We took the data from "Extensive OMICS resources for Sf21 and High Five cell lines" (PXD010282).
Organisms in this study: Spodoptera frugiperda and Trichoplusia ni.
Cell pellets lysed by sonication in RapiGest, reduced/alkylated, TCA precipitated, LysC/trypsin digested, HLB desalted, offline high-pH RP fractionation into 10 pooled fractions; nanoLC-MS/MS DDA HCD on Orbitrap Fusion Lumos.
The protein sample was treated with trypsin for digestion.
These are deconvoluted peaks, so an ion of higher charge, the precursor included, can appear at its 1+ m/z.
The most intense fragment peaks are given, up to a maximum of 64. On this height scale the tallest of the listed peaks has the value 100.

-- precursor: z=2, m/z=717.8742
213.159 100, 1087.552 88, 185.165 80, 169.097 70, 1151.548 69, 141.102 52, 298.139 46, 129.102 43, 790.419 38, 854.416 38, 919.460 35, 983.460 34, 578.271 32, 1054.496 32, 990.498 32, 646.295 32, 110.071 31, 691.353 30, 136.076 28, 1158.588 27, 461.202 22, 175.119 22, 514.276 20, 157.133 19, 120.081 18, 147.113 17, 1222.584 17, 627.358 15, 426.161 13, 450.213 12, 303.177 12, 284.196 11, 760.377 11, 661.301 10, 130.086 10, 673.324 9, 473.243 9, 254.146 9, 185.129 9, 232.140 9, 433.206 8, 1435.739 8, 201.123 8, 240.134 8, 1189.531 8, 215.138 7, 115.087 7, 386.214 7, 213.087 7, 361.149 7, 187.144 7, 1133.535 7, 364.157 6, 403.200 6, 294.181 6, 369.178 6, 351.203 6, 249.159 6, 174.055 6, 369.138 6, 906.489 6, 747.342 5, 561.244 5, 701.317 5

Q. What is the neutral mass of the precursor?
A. Applying (m/z − 1.00728) × 2 yields 1433.734 Da.

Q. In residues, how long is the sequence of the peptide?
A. Residues: 13.

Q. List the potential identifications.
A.
  VLAPAEYIQM[Oxidation]AGR - confident

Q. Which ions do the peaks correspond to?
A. y1 175.119 | y2 232.140 | y3 303.177 | y4 450.213 | y5 578.271 | y6 691.353 | y7 854.416 | y8 983.460 | y9 1054.496 | y10 1151.548 | y11 1222.584 | b2 213.159 | b3 284.196 | y4-CH4SO 386.214 | y5-CH4SO 514.276 | y5-NH3 561.244 | y6-CH4SO 627.358 | y7-CH4SO 790.419 | y8-CH4SO 919.460 | y9-CH4SO 990.498 | y10-CH4SO 1087.552 | y10-H2O 1133.535 | y11-CH4SO 1158.588 | a2 185.165 | int APA 240.134 | int PAE 298.139 | int APAE 369.178 | int PAEY 461.202 | Y immonium 136.076

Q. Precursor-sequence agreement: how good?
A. Using the theoretical m/z of 717.8741, one obtains an error of +0.1 ppm.